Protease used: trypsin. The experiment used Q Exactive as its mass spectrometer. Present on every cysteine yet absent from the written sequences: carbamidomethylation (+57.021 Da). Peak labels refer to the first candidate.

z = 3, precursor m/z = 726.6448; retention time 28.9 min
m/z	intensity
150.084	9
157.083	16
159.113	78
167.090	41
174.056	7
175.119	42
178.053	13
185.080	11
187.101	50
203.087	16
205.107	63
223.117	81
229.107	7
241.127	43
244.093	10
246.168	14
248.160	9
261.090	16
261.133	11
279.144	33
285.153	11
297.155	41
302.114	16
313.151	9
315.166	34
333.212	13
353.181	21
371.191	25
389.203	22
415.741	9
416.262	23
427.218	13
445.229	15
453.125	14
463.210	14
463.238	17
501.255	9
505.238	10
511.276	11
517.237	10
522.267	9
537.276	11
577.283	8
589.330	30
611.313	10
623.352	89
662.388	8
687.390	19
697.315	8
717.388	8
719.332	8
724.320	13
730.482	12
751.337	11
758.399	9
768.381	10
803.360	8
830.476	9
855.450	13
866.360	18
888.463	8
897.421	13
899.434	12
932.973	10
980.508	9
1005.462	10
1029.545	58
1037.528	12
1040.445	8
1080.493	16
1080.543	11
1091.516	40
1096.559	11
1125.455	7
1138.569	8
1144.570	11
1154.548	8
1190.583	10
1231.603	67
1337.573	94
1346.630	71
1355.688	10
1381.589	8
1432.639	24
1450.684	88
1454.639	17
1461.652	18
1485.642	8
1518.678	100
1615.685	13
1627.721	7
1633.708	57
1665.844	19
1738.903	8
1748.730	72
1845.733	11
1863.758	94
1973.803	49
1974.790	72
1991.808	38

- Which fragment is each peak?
  175.12 y1 +R, 416.26 y3 +LQ, 687.39 y5 +RD, 1029.55 y8 +IND, 1144.57 y9 +D, 1231.60 y10 +S, 1346.63 y11 +D, 1461.65 y12 +D, 1518.68 y13 +G, 1633.71 y14 +D, 1748.73 y15 +D, 1863.76 y16 +D, 1991.81 y17 +Q, 315.17 b3 +SVQ, 899.43 y7-NH3, 1615.69 y14-H2O, 866.36 y15-NH3++, 1845.73 y16-H2O, 1973.80 y17-H2O, 1974.79 y17-NH3, 297.16 b3-H2O, 159.11 a2, 244.09 internal QD

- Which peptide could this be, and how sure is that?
  1. SVQDDDGDDSDINDRDLQR (prob. 0.99)

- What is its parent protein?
  HTH La-type RNA-binding domain-containing protein (LOC112288780, A0A2K1JW63, Physcomitrium patens), residues 807 to 825.

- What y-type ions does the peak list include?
  y1, y3, y5, y8, y9, y10, y11, y12, y13, y14, y15, y16 and y17.

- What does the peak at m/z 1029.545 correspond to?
  Identity of m/z 1029.545: y8 - the last 8 residues (INDRDLQR), charge 1+.